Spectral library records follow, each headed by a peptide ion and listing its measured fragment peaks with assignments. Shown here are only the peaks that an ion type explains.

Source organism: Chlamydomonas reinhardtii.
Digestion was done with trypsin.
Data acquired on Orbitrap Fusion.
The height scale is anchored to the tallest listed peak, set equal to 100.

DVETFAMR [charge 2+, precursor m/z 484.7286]
120.081 10 imm F
175.119 12 y1
187.108 100 a2
197.092 6 b2-H2O
215.102 11 b2
377.196 15 y3
524.266 14 y4
625.312 44 y5
736.346 17 y6-H2O
754.353 72 y6
Certainty: 0.99

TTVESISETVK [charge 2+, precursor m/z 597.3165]
130.086 28 y1-NH3
147.113 16 y1
173.128 15 internal TV-CO
175.108 38 a2
185.092 45 b2-H2O
201.123 29 internal TV
203.103 48 b2
229.118 15 internal VE
246.181 15 y2
284.160 37 b3-H2O
347.229 21 y3
431.214 13 b4
487.263 16 y9-H2O²⁺
563.303 35 y5
676.387 20 y6
763.420 88 y7
874.452 15 y8-H2O
892.462 100 y8
973.515 14 y9-H2O
991.528 55 y9
Certainty: 0.99

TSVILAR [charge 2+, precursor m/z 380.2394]
158.092 11 y1-NH3
161.092 38 a2
171.076 7 b2-H2O
175.119 35 y1
189.087 24 b2
229.129 10 y2-NH3
246.156 15 y2
270.144 20 b3-H2O
288.155 5 b3
342.214 12 y3-NH3
359.240 59 y3
472.324 100 y4
571.392 71 y5
658.425 28 y6
Certainty: 0.99

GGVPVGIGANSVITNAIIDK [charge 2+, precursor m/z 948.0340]
254.150 22 internal GVP
262.139 12 y2
367.234 16 internal PVGI
375.223 18 y3
467.261 11 b6
580.345 16 b7
774.435 12 y7
841.476 100 y17²⁺
887.520 9 y8
986.584 9 y9
1073.617 8 y10
1315.724 42 y13
1485.824 9 y15
Certainty: 0.99

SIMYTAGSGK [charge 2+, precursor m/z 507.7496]
129.102 3 y1-H2O
136.076 4 imm Y
147.113 4 y1
173.128 59 a2
187.108 100 y2-NH3
201.123 13 b2
267.116 6 internal MY-CO
291.166 4 y3
295.111 3 internal MY
332.164 2 b3
348.187 5 y4
407.691 4 y8²⁺
419.225 6 y5
520.272 13 y6
683.334 18 y7
796.365 4 y8-H2O
814.376 34 y8
Certainty: 0.99

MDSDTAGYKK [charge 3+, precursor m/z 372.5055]
104.053 21 imm M
129.102 100 y1-H2O
130.086 12 y1-NH3
136.076 18 imm Y
147.113 17 y1
219.080 7 a2
247.074 16 b2
248.149 6 y4²⁺
257.197 8 y2-H2O
258.181 4 y2-NH3
275.207 32 y2
283.668 7 y5²⁺
286.103 9 internal SDT-H2O
300.082 17 internal DSD-H2O
304.113 6 internal SDT
318.093 6 internal DSD
334.191 13 y6²⁺
391.705 6 y7²⁺
419.140 8 internal DSDT
426.216 10 y8-H2O²⁺
435.221 13 y8²⁺
438.270 9 y3
483.729 7 y9-H2O²⁺
492.735 15 y9²⁺
495.292 63 y4
566.329 37 y5
667.377 33 y6
764.391 5 y7-H2O
782.405 22 y7
Certainty: 0.99